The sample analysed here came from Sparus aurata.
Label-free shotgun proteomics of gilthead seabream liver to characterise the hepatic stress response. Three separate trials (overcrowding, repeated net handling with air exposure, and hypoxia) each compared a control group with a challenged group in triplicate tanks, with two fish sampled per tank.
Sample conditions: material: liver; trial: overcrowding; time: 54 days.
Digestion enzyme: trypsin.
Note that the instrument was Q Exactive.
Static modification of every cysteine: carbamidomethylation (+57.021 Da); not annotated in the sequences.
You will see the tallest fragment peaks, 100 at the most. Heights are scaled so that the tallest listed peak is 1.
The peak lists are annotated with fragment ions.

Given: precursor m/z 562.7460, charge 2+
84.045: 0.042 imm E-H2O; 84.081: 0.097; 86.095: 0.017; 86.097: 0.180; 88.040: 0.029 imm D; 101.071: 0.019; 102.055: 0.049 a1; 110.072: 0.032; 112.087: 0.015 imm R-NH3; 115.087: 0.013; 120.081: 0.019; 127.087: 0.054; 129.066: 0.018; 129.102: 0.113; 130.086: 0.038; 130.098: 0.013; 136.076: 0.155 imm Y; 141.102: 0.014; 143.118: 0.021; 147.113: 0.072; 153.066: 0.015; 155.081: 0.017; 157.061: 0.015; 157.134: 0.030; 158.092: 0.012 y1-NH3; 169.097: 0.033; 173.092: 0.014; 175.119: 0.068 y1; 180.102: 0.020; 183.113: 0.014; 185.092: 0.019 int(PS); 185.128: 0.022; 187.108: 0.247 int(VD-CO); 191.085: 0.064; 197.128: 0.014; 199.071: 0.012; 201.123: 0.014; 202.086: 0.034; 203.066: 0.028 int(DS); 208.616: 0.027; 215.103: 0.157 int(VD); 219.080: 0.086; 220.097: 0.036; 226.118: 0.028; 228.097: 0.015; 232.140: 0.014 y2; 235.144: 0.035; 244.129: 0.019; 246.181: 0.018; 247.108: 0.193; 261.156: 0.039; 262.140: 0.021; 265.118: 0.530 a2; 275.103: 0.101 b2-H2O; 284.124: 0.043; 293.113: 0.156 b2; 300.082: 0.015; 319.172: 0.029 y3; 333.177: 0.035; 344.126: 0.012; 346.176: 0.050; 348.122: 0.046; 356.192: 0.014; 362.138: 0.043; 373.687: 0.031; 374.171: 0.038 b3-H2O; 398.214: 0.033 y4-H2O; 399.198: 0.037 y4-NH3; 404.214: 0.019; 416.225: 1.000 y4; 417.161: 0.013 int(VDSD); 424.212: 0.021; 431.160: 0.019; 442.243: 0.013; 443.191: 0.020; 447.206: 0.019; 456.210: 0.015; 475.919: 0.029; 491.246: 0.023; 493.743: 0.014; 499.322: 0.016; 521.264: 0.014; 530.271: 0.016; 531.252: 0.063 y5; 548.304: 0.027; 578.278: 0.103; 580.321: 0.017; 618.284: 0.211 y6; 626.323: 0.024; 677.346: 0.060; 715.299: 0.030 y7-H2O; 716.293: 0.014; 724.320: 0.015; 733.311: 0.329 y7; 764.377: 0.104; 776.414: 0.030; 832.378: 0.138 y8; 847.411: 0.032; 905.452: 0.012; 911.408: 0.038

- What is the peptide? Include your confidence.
  EYVDSDPSGR (0.99)

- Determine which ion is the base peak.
  The annotation at m/z 416.225 is y4, which stands for the last 4 residues (PSGR), charge 1+.

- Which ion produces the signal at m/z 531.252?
  The peak at m/z 531.252 is assigned to y5, which represents the last 5 residues (DPSGR), charge 1+.